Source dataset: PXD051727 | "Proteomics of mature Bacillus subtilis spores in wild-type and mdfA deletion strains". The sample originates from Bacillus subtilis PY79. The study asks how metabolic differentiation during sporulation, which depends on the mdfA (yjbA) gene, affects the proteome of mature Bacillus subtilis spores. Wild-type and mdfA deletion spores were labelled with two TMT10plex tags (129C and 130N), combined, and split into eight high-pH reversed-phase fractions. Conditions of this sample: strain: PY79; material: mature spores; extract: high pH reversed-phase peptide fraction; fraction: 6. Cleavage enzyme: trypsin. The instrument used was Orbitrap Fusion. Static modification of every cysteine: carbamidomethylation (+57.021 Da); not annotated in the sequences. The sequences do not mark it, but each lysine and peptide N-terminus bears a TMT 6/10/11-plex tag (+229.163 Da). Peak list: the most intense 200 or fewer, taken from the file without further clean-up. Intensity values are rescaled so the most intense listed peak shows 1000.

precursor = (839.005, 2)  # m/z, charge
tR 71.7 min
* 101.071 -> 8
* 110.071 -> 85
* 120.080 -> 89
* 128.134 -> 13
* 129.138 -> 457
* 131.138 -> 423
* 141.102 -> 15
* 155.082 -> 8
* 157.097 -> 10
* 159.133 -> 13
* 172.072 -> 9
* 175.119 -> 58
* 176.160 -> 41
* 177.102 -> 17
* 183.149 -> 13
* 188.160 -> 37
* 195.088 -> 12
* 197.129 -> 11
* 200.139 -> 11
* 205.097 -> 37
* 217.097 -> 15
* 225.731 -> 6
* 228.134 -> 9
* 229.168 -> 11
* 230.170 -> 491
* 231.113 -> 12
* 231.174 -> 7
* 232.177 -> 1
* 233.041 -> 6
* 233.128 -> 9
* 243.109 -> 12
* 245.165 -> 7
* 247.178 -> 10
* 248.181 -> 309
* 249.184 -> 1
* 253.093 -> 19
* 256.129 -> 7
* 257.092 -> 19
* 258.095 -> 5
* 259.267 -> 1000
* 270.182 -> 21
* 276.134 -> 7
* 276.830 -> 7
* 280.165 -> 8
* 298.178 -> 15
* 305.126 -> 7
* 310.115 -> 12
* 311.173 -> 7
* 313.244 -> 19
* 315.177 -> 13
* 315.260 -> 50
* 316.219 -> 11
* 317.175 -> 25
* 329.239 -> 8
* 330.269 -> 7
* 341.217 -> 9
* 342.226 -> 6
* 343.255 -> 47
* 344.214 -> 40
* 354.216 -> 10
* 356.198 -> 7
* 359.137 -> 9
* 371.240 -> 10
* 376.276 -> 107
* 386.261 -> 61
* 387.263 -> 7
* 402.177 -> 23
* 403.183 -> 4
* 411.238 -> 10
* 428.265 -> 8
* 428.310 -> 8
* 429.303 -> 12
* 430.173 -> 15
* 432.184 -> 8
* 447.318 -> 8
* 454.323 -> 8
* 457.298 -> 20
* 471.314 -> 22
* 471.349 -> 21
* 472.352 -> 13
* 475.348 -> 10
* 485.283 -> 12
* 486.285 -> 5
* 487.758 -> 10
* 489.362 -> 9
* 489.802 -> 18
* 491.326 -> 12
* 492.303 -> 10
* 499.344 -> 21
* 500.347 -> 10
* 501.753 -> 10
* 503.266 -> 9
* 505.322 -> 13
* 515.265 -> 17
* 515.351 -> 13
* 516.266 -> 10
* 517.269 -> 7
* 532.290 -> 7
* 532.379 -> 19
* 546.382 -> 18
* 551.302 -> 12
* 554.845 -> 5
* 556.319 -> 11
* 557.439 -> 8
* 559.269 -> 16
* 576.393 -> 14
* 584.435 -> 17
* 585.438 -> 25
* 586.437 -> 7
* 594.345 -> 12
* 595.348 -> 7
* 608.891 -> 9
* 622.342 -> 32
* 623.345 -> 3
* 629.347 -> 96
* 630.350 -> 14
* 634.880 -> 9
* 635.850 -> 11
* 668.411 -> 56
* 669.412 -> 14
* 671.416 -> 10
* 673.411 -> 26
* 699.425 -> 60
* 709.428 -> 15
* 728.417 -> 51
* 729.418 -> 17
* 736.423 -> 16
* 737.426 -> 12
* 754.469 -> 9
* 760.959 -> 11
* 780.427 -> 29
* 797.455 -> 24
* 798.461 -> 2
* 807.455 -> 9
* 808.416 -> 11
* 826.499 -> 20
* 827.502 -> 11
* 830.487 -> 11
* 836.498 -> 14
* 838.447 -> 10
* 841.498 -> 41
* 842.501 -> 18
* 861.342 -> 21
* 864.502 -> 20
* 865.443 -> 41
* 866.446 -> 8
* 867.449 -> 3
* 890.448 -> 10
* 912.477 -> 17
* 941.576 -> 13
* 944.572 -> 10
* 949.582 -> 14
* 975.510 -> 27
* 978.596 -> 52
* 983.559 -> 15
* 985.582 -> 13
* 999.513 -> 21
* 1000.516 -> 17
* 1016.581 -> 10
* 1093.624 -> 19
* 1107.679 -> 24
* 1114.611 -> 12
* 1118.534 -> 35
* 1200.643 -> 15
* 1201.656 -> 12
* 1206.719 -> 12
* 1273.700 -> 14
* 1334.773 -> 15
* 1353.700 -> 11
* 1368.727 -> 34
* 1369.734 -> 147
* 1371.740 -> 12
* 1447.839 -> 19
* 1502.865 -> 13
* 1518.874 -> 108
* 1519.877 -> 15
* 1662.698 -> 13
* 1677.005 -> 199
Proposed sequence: LQLDLGFEKR
Reliability: very likely, 90%
Alternatives: none
PTMs: only the fixed ones; Elemental formula: C71[13C]8H131N17[15N]2O20; Intensity explained: 34%; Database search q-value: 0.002; Protein match: Methionine--tRNA ligase (metG, P37465); Location: 590-599; Neutral mass: 1675.995 Da
Explained peaks: [(175.119, "y1"), (532.379, "y2"), (978.596, "y6"), (489.802, "y6++"), (1093.624, "y7"), (1334.773, "y9"), (343.255, "b1"), (471.314, "b2"), (699.425, "b4"), (515.351, "y2-NH3"), (315.260, "a1"), (1677.005, "precursor"), (101.071, "Q immonium"), (120.080, "F immonium"), (230.170, "intact tag"), (128.134, "reporter"), (129.138, "reporter"), (131.138, "reporter"), (231.174, "intact tag M+1"), (232.177, "intact tag M+2")]